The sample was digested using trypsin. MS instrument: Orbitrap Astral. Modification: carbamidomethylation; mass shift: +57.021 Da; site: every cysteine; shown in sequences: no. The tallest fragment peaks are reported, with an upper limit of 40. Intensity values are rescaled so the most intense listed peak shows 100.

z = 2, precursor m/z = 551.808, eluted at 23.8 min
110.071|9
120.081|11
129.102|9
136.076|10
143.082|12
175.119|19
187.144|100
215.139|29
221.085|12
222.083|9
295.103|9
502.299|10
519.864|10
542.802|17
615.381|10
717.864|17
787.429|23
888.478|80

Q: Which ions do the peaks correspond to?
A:
* 175.12 = y1
* 187.14 = a2
* 215.14 = b2
* 502.30 = y4
* 542.80 = p-H2O++
* 615.38 = y5
* 787.43 = y7
* 888.48 = y8

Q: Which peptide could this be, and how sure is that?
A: TITGDLVLDR
Match probability: 99%

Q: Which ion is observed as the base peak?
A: m/z 187.144 is a2: the first 2 residues (TI), charge 1+, minus CO.